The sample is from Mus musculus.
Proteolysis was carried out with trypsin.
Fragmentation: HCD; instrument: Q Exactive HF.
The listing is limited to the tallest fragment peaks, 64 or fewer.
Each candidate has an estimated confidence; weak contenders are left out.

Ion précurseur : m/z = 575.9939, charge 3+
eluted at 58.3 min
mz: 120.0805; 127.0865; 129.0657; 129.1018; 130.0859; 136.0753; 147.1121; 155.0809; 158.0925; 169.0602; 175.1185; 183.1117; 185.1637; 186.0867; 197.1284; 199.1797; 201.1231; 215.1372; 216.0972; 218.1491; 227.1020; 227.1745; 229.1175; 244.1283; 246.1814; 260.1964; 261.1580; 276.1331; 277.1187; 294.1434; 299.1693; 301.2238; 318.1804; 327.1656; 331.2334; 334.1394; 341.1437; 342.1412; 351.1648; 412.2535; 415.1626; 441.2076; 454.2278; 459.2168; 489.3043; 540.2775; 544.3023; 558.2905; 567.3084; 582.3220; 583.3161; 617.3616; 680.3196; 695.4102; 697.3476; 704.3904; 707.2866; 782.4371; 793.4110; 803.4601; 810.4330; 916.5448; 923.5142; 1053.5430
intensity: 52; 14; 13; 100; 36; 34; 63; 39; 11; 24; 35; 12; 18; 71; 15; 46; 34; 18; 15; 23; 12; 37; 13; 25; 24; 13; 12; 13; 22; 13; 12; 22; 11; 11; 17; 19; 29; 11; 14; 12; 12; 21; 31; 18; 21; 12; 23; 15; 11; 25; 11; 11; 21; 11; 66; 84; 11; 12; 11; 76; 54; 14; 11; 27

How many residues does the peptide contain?
Length: 16 residues.

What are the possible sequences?
1. DIKPENILVSQSGVVK	0.99

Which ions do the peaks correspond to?
| m/z | ion |
|---|---|
| 129.1018 | y1-H2O+ |
| 704.3904 | y7+ |
| 803.4601 | y8+ |
| 697.3476 | b6+ |
| 147.1121 | y1+ |
| 810.4330 | b7+ |
| 130.0859 | y1-NH3+ |
| 201.1231 | a2+ |
| 454.2278 | PENI internal |
| 341.1437 | PEN internal |
| 244.1283 | SGV internal |
| 246.1814 | y2+ |
| 680.3196 | b6-NH3+ |
| 489.3043 | y5+ |
| 916.5448 | y9+ |
| 229.1175 | b2+ |
| 782.4371 | a7+ |
| 567.3084 | PENIL internal |
| 583.3161 | b5+ |
| 793.4110 | b7-NH3+ |
| 923.5142 | b8+ |
| 617.3616 | y6+ |

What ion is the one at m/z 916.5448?
That peak, m/z 916.5448, is y9+: the last 9 residues (LVSQSGVVK), charge 1+.

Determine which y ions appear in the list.
y1, y2, y5, y6, y7, y8 and y9.

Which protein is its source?
Cyclin-dependent kinase-like 2 (Cdkl2, Q9QUK0), residues 126 to 141.

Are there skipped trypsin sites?
There are none.